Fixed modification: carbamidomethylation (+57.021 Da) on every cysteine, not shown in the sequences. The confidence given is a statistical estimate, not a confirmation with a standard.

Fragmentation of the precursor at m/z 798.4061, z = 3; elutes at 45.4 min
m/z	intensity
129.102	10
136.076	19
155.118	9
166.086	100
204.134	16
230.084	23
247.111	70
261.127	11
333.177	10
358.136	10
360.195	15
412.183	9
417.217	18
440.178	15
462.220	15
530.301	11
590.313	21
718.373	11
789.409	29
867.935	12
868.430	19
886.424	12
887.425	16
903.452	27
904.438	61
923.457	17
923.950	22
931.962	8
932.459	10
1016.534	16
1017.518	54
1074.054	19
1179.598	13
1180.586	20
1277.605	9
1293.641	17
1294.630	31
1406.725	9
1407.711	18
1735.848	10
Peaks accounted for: y2 +GK (204.134) | y3 +E (333.177) | y4 +E (462.220) | y5 +K (590.313) | y6 +Q (718.373) | y7 +A (789.409) | y8 +N (903.452) | y9 +I (1016.534) | y10 +Y (1179.598) | y11 +N[Deamidated] (1294.630) | y12 +L (1407.711) | y16 (1735.848) | y16^2+ (868.430) | y17^2+ +Q (932.459) | y19^2+ +GI (1017.518) | y20^2+ +L (1074.054) | b2 +VM[Oxidation] (247.111) | b3 +L (360.195) | b4 +G (417.217) | b5 +I (530.301) | b9 (887.425) | y1-H2O (129.102) | y8-NH3 (886.424) | y11-NH3 (1277.605) | y17-H2O^2+ (923.457) | y17-NH3^2+ (923.950) | int. M[Oxidation]L (261.127) | int. QGGD (358.136) | immonium Y (136.076)
Proposed peptides:
#1 VM[Oxidation]LGIQGGDVLN[Deamidated]YINAQKEEGK, 0.80
#2 VM[Oxidation]LGIQGGDVLNYIN[Deamidated]AQKEEGK, 0.10
Precursor neutral mass: 2392.196 Da

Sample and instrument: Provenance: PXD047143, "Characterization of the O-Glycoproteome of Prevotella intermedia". Organism: Prevotella intermedia ATCC 25611 = DSM 20706. The sample was digested using trypsin. Recorded on Orbitrap Fusion Lumos.